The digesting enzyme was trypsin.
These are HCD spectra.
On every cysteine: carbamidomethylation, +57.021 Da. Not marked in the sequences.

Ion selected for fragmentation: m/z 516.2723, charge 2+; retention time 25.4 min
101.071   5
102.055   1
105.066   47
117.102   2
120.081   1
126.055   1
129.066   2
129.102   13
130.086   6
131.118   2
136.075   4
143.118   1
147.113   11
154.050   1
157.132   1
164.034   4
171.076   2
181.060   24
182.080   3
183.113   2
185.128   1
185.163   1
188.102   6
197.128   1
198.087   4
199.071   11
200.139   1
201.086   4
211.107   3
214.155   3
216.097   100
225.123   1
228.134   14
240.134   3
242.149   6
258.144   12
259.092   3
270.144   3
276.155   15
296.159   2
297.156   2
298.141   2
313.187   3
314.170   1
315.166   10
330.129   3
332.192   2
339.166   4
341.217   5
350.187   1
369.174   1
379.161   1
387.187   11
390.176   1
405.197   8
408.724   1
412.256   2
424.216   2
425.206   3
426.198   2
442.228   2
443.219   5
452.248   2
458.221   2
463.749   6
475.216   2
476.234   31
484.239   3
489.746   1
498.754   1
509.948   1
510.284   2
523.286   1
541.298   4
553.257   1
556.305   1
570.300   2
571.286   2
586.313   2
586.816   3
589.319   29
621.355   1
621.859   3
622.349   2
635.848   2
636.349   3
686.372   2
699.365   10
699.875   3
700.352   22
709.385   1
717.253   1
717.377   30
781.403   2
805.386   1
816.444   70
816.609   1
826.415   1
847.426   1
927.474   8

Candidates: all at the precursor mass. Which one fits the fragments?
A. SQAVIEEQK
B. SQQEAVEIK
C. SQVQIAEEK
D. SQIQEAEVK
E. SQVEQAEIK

C, that is, SQVQIAEEK.

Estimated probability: 99%
Fragment annotation:
* 216.097 = b2
* 816.444 = y7
* 476.234 = y4
* 717.377 = y6
* 589.319 = y5
* 700.352 = y6-17
* 276.155 = y2
* 228.134 = int(QV)
* 129.102 = y1-18
* 258.144 = y2-18
* 199.071 = b2-17
* 147.113 = y1
* 387.187 = y3-18
* 315.166 = b3
* 699.365 = y6-18
* 405.197 = y3
* 927.474 = y8-17
* 130.086 = y1-17
* 463.749 = y8-18^2
* 188.102 = a2
* 242.149 = int(QI)
* 341.217 = int(VQI)
* 101.071 = imm Q
* 198.087 = b2-18
* 201.086 = int(AE)
* 313.187 = int(QIA)
* 214.155 = int(QI-28)
* 259.092 = int(EE)
* 330.129 = int(AEE)
* 426.198 = b4-17
* 458.221 = y4-18
* 296.159 = int(IAE-18)
* 442.228 = int(QIAE)
* 297.156 = b3-18
* 412.256 = int(VQIA)
* 298.141 = b3-17
* 556.305 = b5
* 314.170 = int(IAE)
* 185.128 = int(IA)
* 350.187 = y6-18^2
* 408.724 = y7^2
* 157.132 = int(IA-28)
* 200.139 = int(QV-28)
* 102.055 = imm E